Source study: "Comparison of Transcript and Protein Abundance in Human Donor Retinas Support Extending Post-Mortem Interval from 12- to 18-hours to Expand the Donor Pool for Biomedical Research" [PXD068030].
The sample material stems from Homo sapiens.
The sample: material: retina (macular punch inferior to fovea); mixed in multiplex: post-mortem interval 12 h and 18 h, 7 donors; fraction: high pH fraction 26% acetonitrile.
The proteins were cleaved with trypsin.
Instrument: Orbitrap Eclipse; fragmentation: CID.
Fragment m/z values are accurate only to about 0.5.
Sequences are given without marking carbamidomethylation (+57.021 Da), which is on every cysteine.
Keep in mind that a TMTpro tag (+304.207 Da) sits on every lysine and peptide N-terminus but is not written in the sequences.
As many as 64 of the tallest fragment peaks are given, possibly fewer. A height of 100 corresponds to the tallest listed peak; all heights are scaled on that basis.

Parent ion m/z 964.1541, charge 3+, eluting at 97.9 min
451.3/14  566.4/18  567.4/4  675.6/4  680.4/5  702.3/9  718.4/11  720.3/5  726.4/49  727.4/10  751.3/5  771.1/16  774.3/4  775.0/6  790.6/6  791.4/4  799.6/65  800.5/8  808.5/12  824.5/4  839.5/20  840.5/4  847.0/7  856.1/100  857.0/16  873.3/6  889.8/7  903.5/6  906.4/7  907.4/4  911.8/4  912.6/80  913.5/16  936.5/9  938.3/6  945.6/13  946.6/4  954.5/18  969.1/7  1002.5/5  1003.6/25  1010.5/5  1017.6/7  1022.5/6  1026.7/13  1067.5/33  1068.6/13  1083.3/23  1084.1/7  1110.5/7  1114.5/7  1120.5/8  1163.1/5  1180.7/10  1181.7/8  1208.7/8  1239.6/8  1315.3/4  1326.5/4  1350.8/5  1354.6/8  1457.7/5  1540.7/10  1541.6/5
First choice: ATSEMNTAEDWGLILDICDK (prob. 0.99)
Modifications: only the fixed ones | Precursor error: +0.7 ppm | Source protein: Signal transducing adapter molecule 1 (STAM, Q92783) | Residues: 16-35 | Observed mass: 2889.440 Da
Peak identities:
451.3 → y1
566.4 → y2
726.4 → y3
839.5 → y4
954.5 → y5
1067.5 → y6
1180.7 → y7
1350.8 → y9
824.5 → b5
938.3 → b6
1110.5 → b8
1239.6 → b9
1354.6 → b10
1540.7 → b11
771.1 → b11++
799.6 → b12++
856.1 → b13++
912.6 → b14++
969.1 → b15++
1026.7 → b16++
1083.3 → b17++
1163.1 → b18++
936.5 → y5-H2O
1022.5 → b7-NH3
847.0 → b13-H2O++
903.5 → b14-H2O++
1017.6 → b16-H2O++
567.4 → y2 iso1
727.4 → y3 iso1
840.5 → y4 iso1
1068.6 → y6 iso1
1181.7 → y7 iso1
1541.6 → b11 iso1